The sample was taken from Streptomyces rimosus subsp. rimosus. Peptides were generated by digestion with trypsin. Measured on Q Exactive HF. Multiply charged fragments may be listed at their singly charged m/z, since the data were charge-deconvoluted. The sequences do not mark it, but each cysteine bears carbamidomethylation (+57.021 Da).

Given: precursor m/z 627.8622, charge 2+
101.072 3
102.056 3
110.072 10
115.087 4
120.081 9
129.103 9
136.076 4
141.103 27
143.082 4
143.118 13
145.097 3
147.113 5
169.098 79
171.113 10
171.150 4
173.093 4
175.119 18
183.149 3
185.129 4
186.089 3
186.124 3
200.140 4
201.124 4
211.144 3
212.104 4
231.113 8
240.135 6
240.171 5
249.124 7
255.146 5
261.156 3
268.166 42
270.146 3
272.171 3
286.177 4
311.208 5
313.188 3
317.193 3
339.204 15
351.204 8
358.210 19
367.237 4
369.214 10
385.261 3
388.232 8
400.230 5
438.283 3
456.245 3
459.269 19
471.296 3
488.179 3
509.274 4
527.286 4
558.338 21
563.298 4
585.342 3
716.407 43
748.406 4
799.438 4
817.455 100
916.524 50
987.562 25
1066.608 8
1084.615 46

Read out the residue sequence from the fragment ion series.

The precursor appears at m/z 627.8622 with charge 2+; its neutral mass is 1253.710 Da.

y series | from C-terminus | start H2O + H+ (19.018):
y1 175.119: +156.101 = R
y3 317.193: +142.074 = a mass that would fit A + A
y4 388.232: +71.039 = A
y5 459.269: +71.037 = A
y6 558.338: +99.069 = V
y8 716.407: +158.069 = maybe A + S, or G + T; order not shown
y9 817.455: +101.048 = T
y10 916.524: +99.069 = V
y11 987.562: +71.038 = A
y12 1084.615: +97.053 = P
What remains between the final y ion and the whole peptide (MH+)? 170.10 = maybe A + V, or G + L/I; order not shown

b ladder as read from the N-terminus, with a proton (1.007) as the base:
b2 171.113: +170.106 = maybe A + V, or G + L/I; order not shown
b3 268.166: +97.053 = P
b4 339.204: +71.038 = A

From these steps alone: {170.106}PAVT{158.069}VAA{142.074}R.

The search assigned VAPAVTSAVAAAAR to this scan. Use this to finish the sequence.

170.106 Da is VA, whose residues add up to 170.106.
158.069 Da is SA, whose residues add up to 158.069.
142.074 Da is AA, whose residues add up to 142.074.
Peptide mass: 1253.709 Da (calculated).

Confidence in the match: confident, 99%
Ion assignments:
m/z 115.087: int(AA-CO)
m/z 141.103: int(AP-CO)
m/z 143.082: int(AA)
m/z 143.118: a2
m/z 169.098: int(AP)
m/z 171.113: b2
m/z 175.119: y1
m/z 201.124: int(VT)
m/z 240.135: int(APA)
m/z 240.171: a3
m/z 268.166: b3
m/z 311.208: a4
m/z 313.188: int(AVAA)
m/z 317.193: y3
m/z 339.204: b4
m/z 369.214: int(PAVT)
m/z 388.232: y4
m/z 400.230: y9-H2O(2+)
m/z 456.245: int(PAVTS)
m/z 459.269: y5
m/z 527.286: int(PAVTSA)
m/z 558.338: y6
m/z 716.407: y8
m/z 799.438: y9-H2O
m/z 817.455: y9
m/z 916.524: y10
m/z 987.562: y11
m/z 1066.608: y12-H2O
m/z 1084.615: y12